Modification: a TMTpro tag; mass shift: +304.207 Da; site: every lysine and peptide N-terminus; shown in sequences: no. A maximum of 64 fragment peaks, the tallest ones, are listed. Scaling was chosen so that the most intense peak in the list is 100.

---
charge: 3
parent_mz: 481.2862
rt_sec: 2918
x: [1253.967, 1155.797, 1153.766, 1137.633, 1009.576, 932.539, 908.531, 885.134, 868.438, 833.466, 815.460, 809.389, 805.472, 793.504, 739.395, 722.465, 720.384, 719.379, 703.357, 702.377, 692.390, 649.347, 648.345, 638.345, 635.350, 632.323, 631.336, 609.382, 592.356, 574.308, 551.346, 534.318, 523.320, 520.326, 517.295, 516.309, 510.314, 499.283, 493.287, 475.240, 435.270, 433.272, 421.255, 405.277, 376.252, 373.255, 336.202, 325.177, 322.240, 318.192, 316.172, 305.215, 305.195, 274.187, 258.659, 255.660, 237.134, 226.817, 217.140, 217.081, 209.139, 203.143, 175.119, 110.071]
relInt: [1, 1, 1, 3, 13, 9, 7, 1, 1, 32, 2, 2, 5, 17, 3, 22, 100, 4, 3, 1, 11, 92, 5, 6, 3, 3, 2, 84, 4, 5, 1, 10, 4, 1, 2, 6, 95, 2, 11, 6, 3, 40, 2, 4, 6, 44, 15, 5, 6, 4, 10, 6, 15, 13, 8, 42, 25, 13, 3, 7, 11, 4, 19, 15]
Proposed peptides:
1) QTDAIVHVVR (secure, 99%)
PTMs: only the fixed ones; Chemical formula: C57[13C]7H109N17[15N]2O18; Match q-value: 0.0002; Neutral mass: 1440.837 Da
Peak annotations: 110.071 = immonium H, 175.119 = y1+, 209.139 = int. VH-CO, 217.081 = int. TD, 237.134 = int. VH, 255.660 = y4++, 274.187 = y2+, 305.195 = y5++, 305.215 = intact tag, 336.202 = int. VHV, 373.255 = y3+, 405.277 = a1+, 421.255 = int. AIVH, 433.272 = b1+, 435.270 = int. VHVV, 493.287 = y4-NH3+, 510.314 = y4+, 516.309 = b2-H2O+, 517.295 = b2-NH3+, 534.318 = b2+, 592.356 = y5-NH3+, 609.382 = y5+, 631.336 = b3-H2O+, 632.323 = b3-NH3+, 649.347 = b3+, 692.390 = a4+, 702.377 = b4-H2O+, 703.357 = b4-NH3+, 720.384 = b4+, 722.465 = y6+, 793.504 = y7+, 805.472 = a5+, 815.460 = b5-H2O+, 833.466 = b5+, 908.531 = y8+, 932.539 = b6+, 1009.576 = y9+

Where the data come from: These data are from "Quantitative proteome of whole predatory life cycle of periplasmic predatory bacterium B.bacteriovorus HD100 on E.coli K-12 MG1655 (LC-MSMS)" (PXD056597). The specimen is from Bdellovibrio bacteriovorus HD100. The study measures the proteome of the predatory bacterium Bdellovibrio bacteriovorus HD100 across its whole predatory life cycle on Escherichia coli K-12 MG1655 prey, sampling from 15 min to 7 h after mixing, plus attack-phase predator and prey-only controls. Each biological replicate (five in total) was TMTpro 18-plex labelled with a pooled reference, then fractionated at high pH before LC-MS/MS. Protease for the digest: trypsin. Tandem mass spectra were obtained on Orbitrap Fusion Lumos.